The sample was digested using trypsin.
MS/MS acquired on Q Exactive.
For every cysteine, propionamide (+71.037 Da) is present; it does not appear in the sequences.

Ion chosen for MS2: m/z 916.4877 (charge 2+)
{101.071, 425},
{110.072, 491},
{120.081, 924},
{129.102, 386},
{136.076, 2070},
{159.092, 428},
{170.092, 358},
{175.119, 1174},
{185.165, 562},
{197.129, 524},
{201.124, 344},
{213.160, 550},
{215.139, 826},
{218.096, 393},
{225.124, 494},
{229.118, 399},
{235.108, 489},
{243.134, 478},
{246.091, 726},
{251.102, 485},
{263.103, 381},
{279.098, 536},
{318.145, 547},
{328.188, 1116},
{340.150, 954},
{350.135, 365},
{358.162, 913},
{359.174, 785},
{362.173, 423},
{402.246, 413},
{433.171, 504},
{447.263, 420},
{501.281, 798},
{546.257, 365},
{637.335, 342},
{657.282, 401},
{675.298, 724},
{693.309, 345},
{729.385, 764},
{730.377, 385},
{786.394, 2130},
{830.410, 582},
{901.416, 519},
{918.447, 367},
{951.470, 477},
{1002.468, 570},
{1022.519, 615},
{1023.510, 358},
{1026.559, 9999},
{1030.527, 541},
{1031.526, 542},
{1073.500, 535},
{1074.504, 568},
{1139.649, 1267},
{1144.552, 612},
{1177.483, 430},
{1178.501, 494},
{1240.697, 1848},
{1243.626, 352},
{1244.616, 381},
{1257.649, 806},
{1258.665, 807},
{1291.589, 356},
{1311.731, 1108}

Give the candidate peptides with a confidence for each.
ELDYATLPAEVVEQVR
Conf.: 0.90
Close rivals: none in contention

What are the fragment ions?
ion	m/z
imm Q	101.07
imm Y	136.08
y1	175.12
internal-LD-CO	201.12
a2	215.14
b2-H2O	225.12
internal-LD	229.12
internal-YA	235.11
b2	243.13
internal-DY-CO	251.10
internal-DY	279.10
internal-EVV	328.19
b3-H2O	340.15
internal-DYA	350.14
b3	358.16
y3	402.25
b6-H2O	675.30
b6	693.31
y13-NH3²⁺	729.39
y9	1026.56
y10	1139.65
y11	1240.70
y12	1311.73

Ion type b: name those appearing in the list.
b2, b3 and b6.